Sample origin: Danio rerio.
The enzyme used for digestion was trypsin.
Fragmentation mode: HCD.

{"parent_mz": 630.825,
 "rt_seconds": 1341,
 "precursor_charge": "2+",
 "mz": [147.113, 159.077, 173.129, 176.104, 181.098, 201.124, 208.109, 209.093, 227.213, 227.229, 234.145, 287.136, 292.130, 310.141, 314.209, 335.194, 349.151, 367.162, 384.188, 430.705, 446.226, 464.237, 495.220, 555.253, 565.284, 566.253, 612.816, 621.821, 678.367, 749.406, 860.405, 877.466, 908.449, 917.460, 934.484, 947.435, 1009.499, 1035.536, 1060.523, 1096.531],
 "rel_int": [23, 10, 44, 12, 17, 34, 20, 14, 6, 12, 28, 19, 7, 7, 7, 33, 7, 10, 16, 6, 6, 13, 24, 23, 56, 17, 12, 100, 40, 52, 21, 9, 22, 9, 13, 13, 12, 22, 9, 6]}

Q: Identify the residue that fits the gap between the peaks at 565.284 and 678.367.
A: The gap comes to 113.083. The residue that fits is leucine or isoleucine (L/I), residue mass 113.084.

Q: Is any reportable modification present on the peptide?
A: No reportable modification.

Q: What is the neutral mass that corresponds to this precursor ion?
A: Result 1259.635 Da; calc: (m/z − 1.00728) × 2.

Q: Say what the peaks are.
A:
y1 +K 147.113
y2 +S 234.145
y3 +T 335.194
y4 +E 464.237
y5 +T 565.284
y6 +I 678.367
y7 +A 749.406
y8 +Q 877.466
y9 +G 934.484
y10 +T 1035.536
b4 384.188
y4-H2O 446.226
y9-NH3 917.460
b2-H2O 208.109
b2-NH3 209.093
b3-NH3 310.141
b4-NH3 367.162
b5-NH3 495.220
b6-NH3 566.253
b9-H2O 908.449
b10-H2O 1009.499
b11-H2O 1096.531
prec-H2O 2+ 621.821
internal-TG 159.077
internal-TGQ 287.136

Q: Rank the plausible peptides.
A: QPTGQAITETSK, 0.99

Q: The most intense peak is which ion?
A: For m/z 621.821, the assignment is prec-H2O 2+: the whole peptide after loss of water.